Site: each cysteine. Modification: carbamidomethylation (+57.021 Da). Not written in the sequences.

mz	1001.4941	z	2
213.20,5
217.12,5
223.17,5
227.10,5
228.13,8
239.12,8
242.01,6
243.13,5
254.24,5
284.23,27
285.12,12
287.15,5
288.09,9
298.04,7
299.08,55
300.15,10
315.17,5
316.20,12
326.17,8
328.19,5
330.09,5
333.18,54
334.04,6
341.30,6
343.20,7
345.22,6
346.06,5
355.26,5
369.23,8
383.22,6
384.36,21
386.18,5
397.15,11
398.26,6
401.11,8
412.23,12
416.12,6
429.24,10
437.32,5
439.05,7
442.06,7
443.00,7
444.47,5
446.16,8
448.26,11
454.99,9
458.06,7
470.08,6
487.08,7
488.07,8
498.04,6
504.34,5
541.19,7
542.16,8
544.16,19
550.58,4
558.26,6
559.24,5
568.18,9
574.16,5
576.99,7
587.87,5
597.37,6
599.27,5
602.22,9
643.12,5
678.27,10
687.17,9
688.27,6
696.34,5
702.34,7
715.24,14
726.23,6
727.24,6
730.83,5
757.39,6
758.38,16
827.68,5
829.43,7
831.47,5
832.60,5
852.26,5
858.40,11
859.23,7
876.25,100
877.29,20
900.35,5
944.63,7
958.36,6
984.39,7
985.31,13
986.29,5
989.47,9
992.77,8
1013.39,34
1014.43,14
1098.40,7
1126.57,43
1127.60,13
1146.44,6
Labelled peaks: {"y2 +WK": 333.18, "y3 +D": 448.26, "y5 +TE": 678.27, "y7 +PT": 876.25, "y8 +I": 989.47, "y9 +H": 1126.57, "b3 +IAN": 299.08, "b4 +L": 412.23, "b9": 1013.39, "y2-H2O": 315.17, "y2-NH3": 316.20, "b5-NH3": 542.16, "b8-H2O or y7-H2O": 858.40, "y7 iso1": 877.29, "b9 iso1": 1014.43, "y9 iso1": 1127.60}
Top candidate: IANLFEGMHIPTTEDWK
Estimated confidence: 0.99
Protein match: Ribonucleoside-diphosphate reductase subunit alpha (nrdE, P50620)

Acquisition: Organism: Bacillus subtilis subsp. subtilis NCIB 3610 = ATCC 6051 = DSM 10. Sample conditions: strain: NCIB 3610; material: pellicle biofilm cells; time: 32 h. For digestion, trypsin was used. Frag. method: HCD. The fragment scans are low resolution (about ±0.5 m/z).